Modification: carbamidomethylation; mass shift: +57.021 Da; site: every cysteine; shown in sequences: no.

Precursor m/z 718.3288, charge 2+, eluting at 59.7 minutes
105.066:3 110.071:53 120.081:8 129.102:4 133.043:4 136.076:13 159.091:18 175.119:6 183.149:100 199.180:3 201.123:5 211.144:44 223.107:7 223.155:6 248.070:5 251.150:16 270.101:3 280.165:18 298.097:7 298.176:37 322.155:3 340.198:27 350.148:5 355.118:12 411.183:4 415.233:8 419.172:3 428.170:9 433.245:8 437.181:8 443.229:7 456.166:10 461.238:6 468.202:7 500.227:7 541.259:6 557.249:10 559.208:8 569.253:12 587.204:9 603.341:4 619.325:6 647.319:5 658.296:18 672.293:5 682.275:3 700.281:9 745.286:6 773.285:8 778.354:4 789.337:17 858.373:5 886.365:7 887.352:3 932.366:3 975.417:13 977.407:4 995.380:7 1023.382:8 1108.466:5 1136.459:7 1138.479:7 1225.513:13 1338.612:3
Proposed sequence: PLSYWMTGCHLA
Match probability: 99%
Modifications: only the fixed ones
From protein: Lysozyme like 6 (LYZL6, A0AC11CMI5)
Residues: 175-186
Species: Ovis aries
Order taken from the database: P1-L2, H10-A12
Ion assignments: 340.20 y3, 500.23 y4, 557.25 y5, 658.30 y6, 789.34 y7, 975.42 y8, 1138.48 y9, 1225.51 y10, 211.14 b2, 298.18 b3, 461.24 b4, 647.32 b5, 778.35 b6, 280.17 b3-H2O, 443.23 b4-H2O, 183.15 a2, 433.25 a4, 619.33 a5, 201.12 int LS, 223.16 int HL-CO, 251.15 int HL, 270.10 int CH-CO, 298.10 int CH, 322.16 int YW-CO, 350.15 int YW, 355.12 int GCH, 411.18 int CHL, 419.17 int WMT, 437.18 int SYW, 456.17 int TGCH, 468.20 int GCHL, 110.07 Imm-H, 133.04 Imm-C(cam), 136.08 Imm-Y, 159.09 Imm-W

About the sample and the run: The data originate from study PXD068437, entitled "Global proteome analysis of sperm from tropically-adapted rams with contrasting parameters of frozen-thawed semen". This sample is of Ovis aries origin. Sample details: strain: hair sheep. Proteolysis: trypsin. The measurements were made on Q Exactive Plus.